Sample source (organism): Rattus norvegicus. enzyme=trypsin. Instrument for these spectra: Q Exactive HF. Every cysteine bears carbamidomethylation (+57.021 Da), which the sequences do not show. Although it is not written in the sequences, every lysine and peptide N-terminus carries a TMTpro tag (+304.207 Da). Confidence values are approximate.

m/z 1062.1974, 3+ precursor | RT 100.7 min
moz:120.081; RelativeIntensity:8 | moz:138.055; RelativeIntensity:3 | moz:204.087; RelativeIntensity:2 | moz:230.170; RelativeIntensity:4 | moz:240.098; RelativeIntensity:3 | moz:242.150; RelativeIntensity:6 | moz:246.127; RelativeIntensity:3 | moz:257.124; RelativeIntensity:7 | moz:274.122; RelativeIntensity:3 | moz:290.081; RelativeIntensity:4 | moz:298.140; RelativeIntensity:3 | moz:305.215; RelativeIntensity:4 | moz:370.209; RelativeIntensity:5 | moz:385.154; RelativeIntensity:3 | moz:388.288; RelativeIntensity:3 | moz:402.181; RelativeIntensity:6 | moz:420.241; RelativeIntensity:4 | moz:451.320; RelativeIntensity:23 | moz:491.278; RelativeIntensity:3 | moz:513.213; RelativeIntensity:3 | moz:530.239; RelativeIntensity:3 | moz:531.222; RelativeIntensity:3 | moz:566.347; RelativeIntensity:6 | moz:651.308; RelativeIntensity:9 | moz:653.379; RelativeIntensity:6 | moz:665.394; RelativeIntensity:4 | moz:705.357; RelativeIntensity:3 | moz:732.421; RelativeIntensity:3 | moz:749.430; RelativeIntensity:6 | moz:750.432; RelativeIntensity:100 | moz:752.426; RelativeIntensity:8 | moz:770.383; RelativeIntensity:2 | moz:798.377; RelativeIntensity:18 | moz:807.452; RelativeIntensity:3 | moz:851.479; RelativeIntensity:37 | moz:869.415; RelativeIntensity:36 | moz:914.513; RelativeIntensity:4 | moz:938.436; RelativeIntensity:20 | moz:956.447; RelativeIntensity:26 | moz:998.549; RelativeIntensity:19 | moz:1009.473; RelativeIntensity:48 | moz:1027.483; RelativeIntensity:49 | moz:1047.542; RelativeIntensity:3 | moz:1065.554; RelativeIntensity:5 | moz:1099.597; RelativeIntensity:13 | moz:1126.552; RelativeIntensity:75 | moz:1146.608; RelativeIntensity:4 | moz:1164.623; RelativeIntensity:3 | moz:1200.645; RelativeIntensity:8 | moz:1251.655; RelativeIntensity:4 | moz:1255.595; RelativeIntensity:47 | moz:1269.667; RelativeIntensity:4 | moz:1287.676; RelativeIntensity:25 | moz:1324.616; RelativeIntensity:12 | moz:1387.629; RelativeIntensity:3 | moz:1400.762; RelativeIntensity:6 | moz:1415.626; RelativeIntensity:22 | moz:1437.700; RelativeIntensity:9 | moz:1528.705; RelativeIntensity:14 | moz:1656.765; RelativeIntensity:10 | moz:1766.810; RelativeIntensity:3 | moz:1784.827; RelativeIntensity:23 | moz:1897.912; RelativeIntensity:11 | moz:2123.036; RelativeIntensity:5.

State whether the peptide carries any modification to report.
The answer is no.

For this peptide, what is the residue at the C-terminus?
Lysine, i.e. K.

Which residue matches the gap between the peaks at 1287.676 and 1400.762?
Taking the difference yields 113.086, in agreement with leucine or isoleucine (L/I), residue mass 113.084.

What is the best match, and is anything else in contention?
1. DACFASAVECLQQISTTFTPSDK | 0.99

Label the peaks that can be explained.
imm. F	120.081
internal LQ	242.150
internal CL-CO	246.127
internal QQ	257.124
internal CL	274.122
internal EC	290.081
whole tag	305.215
internal LQQ	370.209
internal CLQ	402.181
b1	420.241
y1	451.320
b2	491.278
internal CLQQ	530.239
internal ECLQ	531.222
y2	566.347
b3	651.308
y3	653.379
y4-H2O	732.421
y4	750.432
a4	770.383
b4	798.377
y5	851.479
b5	869.415
b6-H2O	938.436
b6	956.447
y6	998.549
b7-H2O	1009.473
b7	1027.483
y7	1099.597
b8	1126.552
y8	1200.645
b9	1255.595
y9-H2O	1269.667
y9	1287.676
a10	1387.629
y10	1400.762
b10	1415.626
b11	1528.705
b12	1656.765
b13-H2O	1766.810
b13	1784.827
b14	1897.912

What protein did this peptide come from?
Alsin (Als2, P0C5Y8), residues 1543 to 1565.

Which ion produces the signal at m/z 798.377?
The peak at m/z 798.377 comes from b4, that is, the first 4 residues (DACF), charge 1+.